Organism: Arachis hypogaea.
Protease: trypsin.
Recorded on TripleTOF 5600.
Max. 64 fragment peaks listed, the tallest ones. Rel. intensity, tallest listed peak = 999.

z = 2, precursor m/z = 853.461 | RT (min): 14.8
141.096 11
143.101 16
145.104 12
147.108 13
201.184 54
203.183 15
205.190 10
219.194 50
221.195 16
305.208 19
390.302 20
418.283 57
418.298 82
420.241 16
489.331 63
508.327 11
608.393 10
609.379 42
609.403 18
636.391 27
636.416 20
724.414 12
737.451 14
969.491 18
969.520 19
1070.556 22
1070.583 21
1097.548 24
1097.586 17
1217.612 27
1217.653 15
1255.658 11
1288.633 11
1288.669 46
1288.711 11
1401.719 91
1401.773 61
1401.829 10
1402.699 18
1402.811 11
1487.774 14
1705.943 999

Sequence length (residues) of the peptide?
11 residues in total.

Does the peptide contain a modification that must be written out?
Yes, an iTRAQ 8-plex tag on the N-terminus and an iTRAQ 8-plex tag on K11.

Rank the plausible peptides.
[+304.2054]-LAFTGSTDTGK[+304.2054]
Est. probability: 99%

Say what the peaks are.
a1	390.30
b1	418.30
b2	489.33
y3	609.38
b3	636.39
y4	724.41
b4	737.45
y7	969.52
y8	1070.56
b8	1097.59
y9	1217.61
b10	1255.66
y10	1288.67

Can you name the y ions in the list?
y3, y4, y7, y8, y9 and y10.

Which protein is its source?
aldehyde dehydrogenase (NAD(+)) (Ahy_B03g062736, A0A444ZVP7), residues 304 to 314 (other genes whose proteins hold it: 2).

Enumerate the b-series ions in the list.
b1, b2, b3, b4, b8 and b10.